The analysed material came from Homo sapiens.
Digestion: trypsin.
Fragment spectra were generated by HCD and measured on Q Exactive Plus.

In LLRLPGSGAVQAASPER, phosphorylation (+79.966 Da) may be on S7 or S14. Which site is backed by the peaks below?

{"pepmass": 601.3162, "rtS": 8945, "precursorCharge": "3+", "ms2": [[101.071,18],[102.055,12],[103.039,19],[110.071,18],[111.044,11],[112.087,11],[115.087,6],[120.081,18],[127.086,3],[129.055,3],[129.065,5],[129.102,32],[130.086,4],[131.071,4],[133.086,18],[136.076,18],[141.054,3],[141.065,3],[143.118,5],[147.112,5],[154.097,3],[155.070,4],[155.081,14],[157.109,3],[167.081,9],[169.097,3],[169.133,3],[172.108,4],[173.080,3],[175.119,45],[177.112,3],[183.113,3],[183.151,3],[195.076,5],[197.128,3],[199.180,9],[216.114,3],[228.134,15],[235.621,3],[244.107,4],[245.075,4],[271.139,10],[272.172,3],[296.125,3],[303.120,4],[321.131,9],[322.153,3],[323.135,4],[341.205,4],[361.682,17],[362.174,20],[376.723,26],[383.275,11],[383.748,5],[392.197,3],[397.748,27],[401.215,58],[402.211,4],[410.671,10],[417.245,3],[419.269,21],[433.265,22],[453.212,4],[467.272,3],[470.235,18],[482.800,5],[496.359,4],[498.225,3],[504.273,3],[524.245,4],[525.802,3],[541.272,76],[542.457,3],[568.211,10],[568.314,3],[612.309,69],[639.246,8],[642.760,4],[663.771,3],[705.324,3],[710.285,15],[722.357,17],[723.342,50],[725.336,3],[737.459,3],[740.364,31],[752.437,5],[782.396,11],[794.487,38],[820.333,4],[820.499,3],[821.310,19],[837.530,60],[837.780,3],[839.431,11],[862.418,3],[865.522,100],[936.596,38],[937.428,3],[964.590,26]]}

With the modification on S14 there is a fit to b8++ at 397.748, b8 at 794.487 and b9 at 865.522; with it on S7 there is not. The modified residue is S14: LLRLPGSGAVQAAS(+79.97)PER.

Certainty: near certain, 99%
Fragment assignments:
101.07,immonium Q
102.06,immonium E
112.09,immonium R-NH3
127.09,PG-CO internal
129.07,GA internal
155.08,PG internal
157.11,y1-H2O
175.12,y1
199.18,a2
228.13,VQ internal
235.62,y4-H3PO4++
271.14,y5-H3PO4++
383.28,b3
397.75,b8++
401.22,y3
410.67,y7-H2O++
433.27,b9++
470.24,y4-H3PO4
482.80,b10++
496.36,b4
541.27,y5-H3PO4
568.21,y4
612.31,y6-H3PO4
639.25,y5
710.29,y6
737.46,b7
740.36,y7-H3PO4
794.49,b8
820.33,y7-H2O
821.31,y7-NH3
837.53,a9
839.43,y8-H3PO4
865.52,b9
936.60,a10
964.59,b10